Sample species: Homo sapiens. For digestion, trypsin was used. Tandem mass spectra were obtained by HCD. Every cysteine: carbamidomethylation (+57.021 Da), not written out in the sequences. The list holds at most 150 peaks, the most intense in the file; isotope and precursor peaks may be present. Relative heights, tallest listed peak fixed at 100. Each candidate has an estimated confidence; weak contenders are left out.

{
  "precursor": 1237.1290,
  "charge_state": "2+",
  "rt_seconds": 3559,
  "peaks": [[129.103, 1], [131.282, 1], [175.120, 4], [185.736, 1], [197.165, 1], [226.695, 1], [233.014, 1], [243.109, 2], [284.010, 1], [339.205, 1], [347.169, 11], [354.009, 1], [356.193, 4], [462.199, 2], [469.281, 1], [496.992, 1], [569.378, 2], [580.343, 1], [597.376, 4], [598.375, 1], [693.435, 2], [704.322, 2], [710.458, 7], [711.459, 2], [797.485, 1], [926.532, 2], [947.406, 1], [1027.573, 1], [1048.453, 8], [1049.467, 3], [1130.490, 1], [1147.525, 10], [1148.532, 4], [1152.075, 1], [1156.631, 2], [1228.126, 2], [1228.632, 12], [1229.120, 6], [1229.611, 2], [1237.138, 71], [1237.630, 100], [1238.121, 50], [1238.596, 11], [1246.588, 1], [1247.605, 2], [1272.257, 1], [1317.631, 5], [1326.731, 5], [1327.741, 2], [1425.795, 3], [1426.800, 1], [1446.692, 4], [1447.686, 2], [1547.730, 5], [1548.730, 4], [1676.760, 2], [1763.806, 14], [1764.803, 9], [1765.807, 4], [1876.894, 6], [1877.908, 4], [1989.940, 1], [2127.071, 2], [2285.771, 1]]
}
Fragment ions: 175.120 is y1; 243.109 is internal NQ; 339.205 is b3-NH3; 347.169 is y3; 356.193 is internal INQ; 462.199 is y4; 469.281 is internal INQL; 569.378 is a5; 580.343 is b5-NH3; 597.376 is b5; 598.375 is b5 isotope; 693.435 is b6-NH3; 704.322 is y6; 710.458 is b6; 711.459 is b6 isotope; 797.485 is b7; 926.532 is b8; 947.406 is y8; 1027.573 is b9; 1048.453 is y9; 1130.490 is y10-NH3; 1147.525 is y10; 1148.532 is y10 isotope; 1156.631 is b10; 1228.126 is p-H2O^2; 1228.632 is p-NH3^2; 1246.588 is y11; 1317.631 is y12; 1326.731 is b12; 1327.741 is b12 isotope; 1425.795 is b13; 1426.800 is b13 isotope; 1446.692 is y13; 1447.686 is y13 isotope; 1547.730 is y14; 1548.730 is y14 isotope; 1676.760 is y15; 1763.806 is y16; 1764.803 is y16 isotope; 1765.807 is y16 2nd isotope; 1876.894 is y17; 1877.908 is y17 isotope; 1989.940 is y18; 2127.071 is b19
Candidate peptides:
* KINQLISETEAVVTNELEDGDR	high
Formula: C103H173N29O41; Calculated mass: 2472.2344 Da; Matched intensity: 39%; Bond coverage: 15 of 21; Source protein: Solute carrier family 53 member 1 (XPR1, Q9UBH6); Protein positions: 190-211; Order not shown by the fragments: K1-Q4, N15-E16, L17-E18, G20-D21